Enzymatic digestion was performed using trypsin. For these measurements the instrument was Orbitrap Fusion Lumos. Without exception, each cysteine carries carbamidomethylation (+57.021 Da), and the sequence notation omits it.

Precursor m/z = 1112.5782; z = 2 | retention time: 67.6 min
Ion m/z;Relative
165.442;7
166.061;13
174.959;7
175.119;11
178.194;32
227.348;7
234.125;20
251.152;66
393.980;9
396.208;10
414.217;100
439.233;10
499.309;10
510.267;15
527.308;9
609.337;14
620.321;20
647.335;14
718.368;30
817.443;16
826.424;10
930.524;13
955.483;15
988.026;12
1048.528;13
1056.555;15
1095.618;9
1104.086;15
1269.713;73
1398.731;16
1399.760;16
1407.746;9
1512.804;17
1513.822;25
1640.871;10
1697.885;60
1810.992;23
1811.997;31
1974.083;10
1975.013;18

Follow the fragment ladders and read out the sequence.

Converting the precursor at m/z 1112.5782 (2+) to neutral mass gives 2223.142 Da.

y ions: C-terminus first, starting mass water plus a proton (19.018):
y1 175.119: +156.101 = R
y3 439.233: +264.114 = a gap that may be T + Y (this step gives no order)
y4 510.267: +71.034 = A
y5 647.335: +137.068 = H
y6 718.368: +71.033 = A
y7 817.443: +99.075 = V
y8 930.524: +113.081 = L/I
y ion 1269.713: +339.189 = residues not identified by this step
y ion 1512.804: +243.091 = a gap that may be D + Q, or E + N, or G + W (this step gives no order)
y ion 1640.871: +128.067 = Q
y ion 1697.885: +57.014 = G
The gap from the last y ion to the whole peptide (MH+) is 526.26, which corresponds to residues not identified by this step

b ions in order from the N-terminus, measured from a proton (1.007):
b2 251.152: +250.145 = a gap that may be H + L/I (this step gives no order)
b3 414.217: +163.065 = Y
b4 527.308: +113.091 = L/I
b ion 826.424: +299.116 = residues not identified by this step
b ion 955.483: +129.059 = E
b ion 1407.746: +452.263 = residues not identified by this step

From b 826.424, y 1512.804 and the neutral mass: 114.07 = N

Sequence with mass gaps: [gap 250.145]YLGQNE[gap 339.189]LVAHA[gap 264.114]R. L is written for L/I.

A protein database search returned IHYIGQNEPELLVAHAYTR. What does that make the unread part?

IH accounts for the 250.145 gap (calc. 250.143).
PEL accounts for the 339.189 gap (calc. 339.179).
YT accounts for the 264.114 gap (calc. 264.111).
Its calculated mass is 2223.144 Da, and the precursor gives 2223.142.

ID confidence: 0.99
Identified fragments: 175.119 is y1; 251.152 is b2; 396.208 is b3-H2O; 414.217 is b3; 439.233 is y3; 499.309 is a4; 510.267 is y4; 527.308 is b4; 647.335 is y5; 718.368 is y6; 817.443 is y7; 826.424 is b7; 930.524 is y8; 955.483 is b8; 1104.086 is precursor-NH3++; 1269.713 is y11; 1398.731 is y12; 1407.746 is b12; 1512.804 is y13; 1640.871 is y14; 1697.885 is y15; 1810.992 is y16; 1811.997 is y16 13C